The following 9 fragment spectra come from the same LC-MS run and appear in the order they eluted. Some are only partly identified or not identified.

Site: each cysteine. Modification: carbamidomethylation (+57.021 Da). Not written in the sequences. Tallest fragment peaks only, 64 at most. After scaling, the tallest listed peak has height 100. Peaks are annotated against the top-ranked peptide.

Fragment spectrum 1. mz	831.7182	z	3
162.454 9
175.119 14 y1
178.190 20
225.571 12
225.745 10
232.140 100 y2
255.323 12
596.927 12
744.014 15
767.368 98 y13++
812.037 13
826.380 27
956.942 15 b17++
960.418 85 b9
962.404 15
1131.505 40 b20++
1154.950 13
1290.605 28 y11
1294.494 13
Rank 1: GRCEAVTADSRPHSPQYPHDGR 0.60; anything else 0.40

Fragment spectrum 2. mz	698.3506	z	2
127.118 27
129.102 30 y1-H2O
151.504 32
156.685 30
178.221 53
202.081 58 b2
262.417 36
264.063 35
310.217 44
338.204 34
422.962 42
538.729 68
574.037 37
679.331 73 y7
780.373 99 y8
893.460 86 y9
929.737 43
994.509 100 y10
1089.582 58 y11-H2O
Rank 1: NSSLTLTGETSSAK 0.90

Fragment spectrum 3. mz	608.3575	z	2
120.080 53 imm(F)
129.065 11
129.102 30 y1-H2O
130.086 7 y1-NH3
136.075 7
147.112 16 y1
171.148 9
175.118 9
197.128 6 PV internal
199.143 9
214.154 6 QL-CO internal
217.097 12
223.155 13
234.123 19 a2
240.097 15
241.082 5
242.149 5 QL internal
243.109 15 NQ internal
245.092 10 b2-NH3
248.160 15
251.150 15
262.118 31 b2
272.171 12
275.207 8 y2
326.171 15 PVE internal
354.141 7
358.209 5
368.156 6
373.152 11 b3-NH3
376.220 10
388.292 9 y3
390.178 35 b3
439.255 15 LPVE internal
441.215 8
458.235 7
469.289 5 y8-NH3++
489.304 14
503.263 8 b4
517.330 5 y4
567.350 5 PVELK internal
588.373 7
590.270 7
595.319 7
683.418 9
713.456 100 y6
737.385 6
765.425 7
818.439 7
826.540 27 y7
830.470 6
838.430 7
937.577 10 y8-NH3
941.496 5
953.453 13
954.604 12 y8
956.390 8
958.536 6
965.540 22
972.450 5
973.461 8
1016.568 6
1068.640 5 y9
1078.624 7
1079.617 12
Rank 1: FNQLPVELKK 0.99

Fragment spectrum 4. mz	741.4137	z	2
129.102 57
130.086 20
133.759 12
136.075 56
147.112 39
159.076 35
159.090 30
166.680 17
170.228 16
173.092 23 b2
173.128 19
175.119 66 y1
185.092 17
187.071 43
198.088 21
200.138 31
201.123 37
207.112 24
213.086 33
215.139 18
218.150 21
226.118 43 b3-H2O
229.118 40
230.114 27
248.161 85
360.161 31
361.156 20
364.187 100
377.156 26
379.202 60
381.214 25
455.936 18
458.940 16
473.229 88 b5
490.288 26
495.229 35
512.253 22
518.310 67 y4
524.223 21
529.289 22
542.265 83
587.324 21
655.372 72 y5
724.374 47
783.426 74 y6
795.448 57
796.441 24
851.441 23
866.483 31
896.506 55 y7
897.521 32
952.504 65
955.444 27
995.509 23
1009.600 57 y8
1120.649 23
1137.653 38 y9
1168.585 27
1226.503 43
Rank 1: ATATQLLQHPFVR 0.99

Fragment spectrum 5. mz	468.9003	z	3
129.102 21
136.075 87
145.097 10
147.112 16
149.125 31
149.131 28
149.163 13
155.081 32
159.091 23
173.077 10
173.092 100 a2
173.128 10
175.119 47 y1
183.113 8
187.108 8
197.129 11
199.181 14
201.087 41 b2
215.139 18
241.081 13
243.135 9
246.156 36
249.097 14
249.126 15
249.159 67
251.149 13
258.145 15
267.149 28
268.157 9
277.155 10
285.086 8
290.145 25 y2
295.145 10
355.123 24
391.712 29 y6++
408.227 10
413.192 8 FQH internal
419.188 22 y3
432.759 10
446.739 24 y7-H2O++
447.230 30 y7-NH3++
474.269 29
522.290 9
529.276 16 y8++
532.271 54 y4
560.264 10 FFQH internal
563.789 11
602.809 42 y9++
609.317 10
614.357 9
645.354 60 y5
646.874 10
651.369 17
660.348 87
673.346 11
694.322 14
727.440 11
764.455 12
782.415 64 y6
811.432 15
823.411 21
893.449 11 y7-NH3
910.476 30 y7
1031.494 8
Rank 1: AEFFQHLIEDR 0.99

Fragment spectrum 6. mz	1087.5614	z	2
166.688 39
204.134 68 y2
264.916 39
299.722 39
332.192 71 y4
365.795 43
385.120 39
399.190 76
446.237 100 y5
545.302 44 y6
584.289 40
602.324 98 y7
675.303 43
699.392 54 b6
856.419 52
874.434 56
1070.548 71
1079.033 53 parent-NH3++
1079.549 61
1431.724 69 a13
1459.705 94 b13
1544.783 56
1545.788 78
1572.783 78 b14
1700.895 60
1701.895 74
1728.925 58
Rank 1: LCLGVRPGECFGLLGVNGAGK 0.90

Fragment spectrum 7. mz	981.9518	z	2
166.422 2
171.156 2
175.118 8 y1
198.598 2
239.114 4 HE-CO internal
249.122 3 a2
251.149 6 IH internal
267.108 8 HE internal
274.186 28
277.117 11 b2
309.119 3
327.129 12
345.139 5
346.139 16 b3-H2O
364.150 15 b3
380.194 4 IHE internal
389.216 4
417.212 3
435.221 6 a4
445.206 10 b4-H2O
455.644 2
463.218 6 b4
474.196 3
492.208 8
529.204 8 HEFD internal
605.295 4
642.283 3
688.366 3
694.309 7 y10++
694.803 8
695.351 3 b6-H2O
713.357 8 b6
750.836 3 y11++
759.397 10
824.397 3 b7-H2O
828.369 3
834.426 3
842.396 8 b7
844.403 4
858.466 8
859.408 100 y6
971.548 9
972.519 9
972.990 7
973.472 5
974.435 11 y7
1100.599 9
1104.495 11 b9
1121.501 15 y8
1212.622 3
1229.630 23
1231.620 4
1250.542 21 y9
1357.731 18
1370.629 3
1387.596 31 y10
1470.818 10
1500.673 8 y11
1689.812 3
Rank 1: FESVIHEFDPYFNYR 0.99

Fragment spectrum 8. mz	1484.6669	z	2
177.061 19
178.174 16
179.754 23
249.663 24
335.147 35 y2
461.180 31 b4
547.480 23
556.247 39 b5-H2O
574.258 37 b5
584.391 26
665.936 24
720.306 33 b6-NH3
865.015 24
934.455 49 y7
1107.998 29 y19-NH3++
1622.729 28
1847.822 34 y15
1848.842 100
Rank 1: NMNTLYPDATPEELQAMDNVCIICR 0.60; anything else 0.40

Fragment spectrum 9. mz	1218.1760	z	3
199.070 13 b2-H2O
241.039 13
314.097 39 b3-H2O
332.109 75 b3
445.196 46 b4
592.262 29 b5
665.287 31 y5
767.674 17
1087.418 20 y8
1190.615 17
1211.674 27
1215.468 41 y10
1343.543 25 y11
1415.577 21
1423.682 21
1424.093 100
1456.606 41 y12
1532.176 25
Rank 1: DTDLFSQPTYCCVCAQHILQGAFCDCCGLR 0.90

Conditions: The sample comes from Homo sapiens. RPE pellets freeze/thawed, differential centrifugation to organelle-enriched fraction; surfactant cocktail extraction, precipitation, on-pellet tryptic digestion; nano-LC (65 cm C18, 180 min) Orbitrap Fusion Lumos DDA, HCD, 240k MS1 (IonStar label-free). Sample details: material: retinal pigment epithelium, organelle-enriched fraction; clinical group: early AMD (Minnesota Grading System stage 2). Proteins were proteolysed with trypsin. The mass spectrometer used for acquisition was Orbitrap Fusion Lumos.